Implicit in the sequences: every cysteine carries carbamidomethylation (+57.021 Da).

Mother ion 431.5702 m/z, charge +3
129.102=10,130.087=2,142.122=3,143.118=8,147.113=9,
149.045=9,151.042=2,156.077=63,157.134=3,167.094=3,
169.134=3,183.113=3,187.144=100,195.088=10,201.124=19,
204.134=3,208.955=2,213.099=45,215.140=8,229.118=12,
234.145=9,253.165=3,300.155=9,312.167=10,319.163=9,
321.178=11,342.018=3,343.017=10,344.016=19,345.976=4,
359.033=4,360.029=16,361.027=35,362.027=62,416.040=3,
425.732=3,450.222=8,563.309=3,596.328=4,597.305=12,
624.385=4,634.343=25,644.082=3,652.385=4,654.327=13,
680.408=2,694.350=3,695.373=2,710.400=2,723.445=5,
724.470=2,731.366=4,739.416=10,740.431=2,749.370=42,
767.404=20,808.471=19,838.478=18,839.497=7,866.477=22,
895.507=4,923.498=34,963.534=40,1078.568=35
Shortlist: {"TLDIRPDGIVGH": 0.99}
Molecular formula: C56H93N17O18; Theoretical neutral mass: 1291.6884 Da; Error: +0.2 ppm; Cleavages seen: 9 of 11; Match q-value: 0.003; From protein: Fatty acid synthase (LOC113498344, A0A7E5W0P0); Taxon: Trichoplusia ni; Termini: one end was not made by the enzyme
Assigned peaks: y1 = 156.077, a2 = 187.144, y2-H2O = 195.088, y2 = 213.099, b2 = 215.140, y3 = 312.167, y8^2 = 425.732, y11^2 = 596.328, y6 = 597.305, y7 = 694.350, y9 = 963.534, y10 = 1078.568

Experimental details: Species listed for the study: Spodoptera frugiperda and Trichoplusia ni. Sample conditions: strain: High Five; material: cells; extract: tryptic peptides, high pH reversed-phase prefractionated; method: MaxQuant Andromeda peak list, HCD FTMS. Proteolysis was carried out with trypsin. These are deconvoluted peaks, so an ion of higher charge, the precursor included, can appear at its 1+ m/z.